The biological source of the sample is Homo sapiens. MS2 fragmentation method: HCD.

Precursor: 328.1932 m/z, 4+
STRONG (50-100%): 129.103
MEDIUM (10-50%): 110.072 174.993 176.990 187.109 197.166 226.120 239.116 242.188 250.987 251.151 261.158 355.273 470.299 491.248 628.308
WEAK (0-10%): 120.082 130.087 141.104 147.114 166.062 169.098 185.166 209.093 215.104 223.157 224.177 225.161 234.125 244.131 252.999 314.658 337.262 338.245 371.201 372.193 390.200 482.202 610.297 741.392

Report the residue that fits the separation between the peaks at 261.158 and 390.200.
The spacing comes out at 129.042. That corresponds to glutamate (E), residue mass 129.043.

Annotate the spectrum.
110.072 [imm H] | 129.103 [y1-H2O] | 130.087 [y1-NH3] | 147.114 [y1] | 187.109 [int. DV-CO] | 215.104 [int. DV] | 223.157 [int. IH-CO] | 224.177 [b2-H2O] | 225.161 [b2-NH3] | 239.116 [int. HT] | 242.188 [b2] | 244.131 [y2-NH3] | 251.151 [int. IH] | 261.158 [y2] | 314.658 [y5++] | 337.262 [b3-H2O] | 338.245 [b3-NH3] | 355.273 [b3] | 371.201 [y6++] | 372.193 [y3-H2O] | 390.200 [y3] | 470.299 [b4] | 482.202 [int. HTEN] | 491.248 [y4] | 610.297 [y5-H2O] | 628.308 [y5] | 741.392 [y6]

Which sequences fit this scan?
KLLDVIHTENK
How sure: 99%
Other contenders: none close

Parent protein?
Cyclin-dependent kinase 2 (CDK2, P24941), residues 65 to 75.

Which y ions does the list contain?
y1, y2, y3, y4, y5 and y6.

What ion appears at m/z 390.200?
The ion y3 accounts for m/z 390.200: the last 3 residues (ENK), charge 1+.

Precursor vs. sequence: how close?
m/z calculated: 328.1923. Resulting error: +2.7 ppm.